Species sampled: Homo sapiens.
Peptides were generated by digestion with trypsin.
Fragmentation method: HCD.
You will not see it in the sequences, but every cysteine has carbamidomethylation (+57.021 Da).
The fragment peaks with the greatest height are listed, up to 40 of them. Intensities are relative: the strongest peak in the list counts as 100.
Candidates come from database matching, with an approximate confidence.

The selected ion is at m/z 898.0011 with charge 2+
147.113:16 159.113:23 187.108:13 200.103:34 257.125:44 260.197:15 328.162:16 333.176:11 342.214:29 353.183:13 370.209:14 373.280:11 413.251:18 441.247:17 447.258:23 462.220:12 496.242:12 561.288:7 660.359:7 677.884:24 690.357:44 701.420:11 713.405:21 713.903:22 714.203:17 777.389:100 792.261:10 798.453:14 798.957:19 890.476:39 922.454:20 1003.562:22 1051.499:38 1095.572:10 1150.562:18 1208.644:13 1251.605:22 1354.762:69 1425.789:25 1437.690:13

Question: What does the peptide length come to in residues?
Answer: 17 residues long.

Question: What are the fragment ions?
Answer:
ion	m/z
y1	147.113
y2	260.197
y3	373.280
y6	701.420
y12	1354.762
y12(2+)	677.884
y13	1425.789
y13(2+)	713.405
y15(2+)	798.453
b2	200.103
b3	257.125
b4	370.209
b5	441.247
b4-NH3	353.183
a4	342.214
a5	413.251
y13(2+) M+1	713.903
y15(2+) M+1	798.957

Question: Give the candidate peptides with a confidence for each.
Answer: AQGIAPEDKAIQAELLK
P(correct): 99%

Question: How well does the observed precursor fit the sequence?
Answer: The mass error is -0.6 ppm, as the calculated m/z is 898.0016.

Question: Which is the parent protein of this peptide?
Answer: Peptidyl-prolyl cis-trans isomerase D (PPID, Q08752), residues 333 to 349.